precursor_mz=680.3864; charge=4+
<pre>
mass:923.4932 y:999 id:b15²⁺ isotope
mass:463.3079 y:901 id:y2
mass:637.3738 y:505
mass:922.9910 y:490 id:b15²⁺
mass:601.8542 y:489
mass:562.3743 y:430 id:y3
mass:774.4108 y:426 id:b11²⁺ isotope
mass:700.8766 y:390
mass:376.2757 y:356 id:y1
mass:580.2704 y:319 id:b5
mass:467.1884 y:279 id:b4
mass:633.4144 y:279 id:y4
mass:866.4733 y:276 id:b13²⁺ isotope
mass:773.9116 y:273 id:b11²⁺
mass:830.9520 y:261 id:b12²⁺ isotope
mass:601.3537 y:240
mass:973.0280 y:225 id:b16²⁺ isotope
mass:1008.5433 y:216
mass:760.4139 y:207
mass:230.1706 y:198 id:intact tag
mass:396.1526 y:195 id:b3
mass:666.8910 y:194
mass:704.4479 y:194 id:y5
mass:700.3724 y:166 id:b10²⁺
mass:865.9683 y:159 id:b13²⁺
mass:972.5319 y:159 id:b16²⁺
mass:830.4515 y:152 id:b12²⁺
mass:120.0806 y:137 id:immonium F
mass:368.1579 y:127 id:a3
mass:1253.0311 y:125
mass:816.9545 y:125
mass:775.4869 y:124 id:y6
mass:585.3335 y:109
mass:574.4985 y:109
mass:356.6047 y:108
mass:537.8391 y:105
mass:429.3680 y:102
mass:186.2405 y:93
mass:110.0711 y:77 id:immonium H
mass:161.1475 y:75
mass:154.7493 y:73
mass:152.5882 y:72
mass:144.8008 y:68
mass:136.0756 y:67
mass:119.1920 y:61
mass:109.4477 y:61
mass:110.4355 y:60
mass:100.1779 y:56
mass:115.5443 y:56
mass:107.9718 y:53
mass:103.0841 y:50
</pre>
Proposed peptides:
- [+42.0106]-TDHALSFLK[+229.1629]DFLAGGVAAAVSK[+229.1629] (0.99)
Chemical formula: C119[13C]8H202N28[15N]2O35; Share of listed intensity explained: 65%; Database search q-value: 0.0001; Protein's organism: Felis catus; Measured neutral mass: 2717.516 Da; Stretches of unproven order: T1-H3, S6-D10

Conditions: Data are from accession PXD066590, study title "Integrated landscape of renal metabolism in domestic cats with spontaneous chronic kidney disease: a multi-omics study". The analysed material came from Felis catus. Sample conditions: material: kidney medulla. Enzymatic digestion was performed using trypsin. Note that the instrument was Orbitrap Fusion Lumos.